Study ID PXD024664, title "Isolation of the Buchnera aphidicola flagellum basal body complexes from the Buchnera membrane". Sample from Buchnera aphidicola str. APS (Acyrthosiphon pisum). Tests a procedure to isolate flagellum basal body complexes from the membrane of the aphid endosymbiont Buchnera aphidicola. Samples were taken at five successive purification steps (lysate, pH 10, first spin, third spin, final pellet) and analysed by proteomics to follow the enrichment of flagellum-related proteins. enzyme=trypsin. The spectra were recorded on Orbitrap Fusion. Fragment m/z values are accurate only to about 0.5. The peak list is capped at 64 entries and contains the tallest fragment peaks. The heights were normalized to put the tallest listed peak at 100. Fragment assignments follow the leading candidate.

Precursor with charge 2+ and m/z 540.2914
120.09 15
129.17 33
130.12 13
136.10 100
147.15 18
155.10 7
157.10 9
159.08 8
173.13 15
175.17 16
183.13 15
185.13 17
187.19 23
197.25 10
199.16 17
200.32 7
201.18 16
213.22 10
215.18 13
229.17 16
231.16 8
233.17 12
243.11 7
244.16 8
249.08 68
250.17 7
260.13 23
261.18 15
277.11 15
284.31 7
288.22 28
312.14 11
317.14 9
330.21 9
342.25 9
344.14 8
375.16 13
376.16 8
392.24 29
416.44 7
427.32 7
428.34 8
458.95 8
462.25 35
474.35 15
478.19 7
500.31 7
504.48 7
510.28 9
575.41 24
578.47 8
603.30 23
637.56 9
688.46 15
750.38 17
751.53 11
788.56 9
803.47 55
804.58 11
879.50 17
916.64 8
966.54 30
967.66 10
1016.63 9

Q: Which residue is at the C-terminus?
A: Lysine (K).

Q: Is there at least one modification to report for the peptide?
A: No reportable modification.

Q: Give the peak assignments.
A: 129.17 = y1-H2O, 147.15 = y1, 243.11 = y2-H2O, 244.16 = y2-NH3, 249.08 = a2, 261.18 = y2, 277.11 = b2, 288.22 = y5++, 375.16 = y3, 392.24 = b3, 458.95 = y8++, 462.25 = y4, 575.41 = y5, 688.46 = y6, 803.47 = y7, 804.58 = y7 isotope, 916.64 = y8

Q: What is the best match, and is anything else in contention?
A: YLDLISNNK
Confidence: confident
Also possible: none

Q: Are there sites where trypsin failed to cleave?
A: No, none.

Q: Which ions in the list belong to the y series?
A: y1, y2, y3, y4, y5, y6, y7 and y8.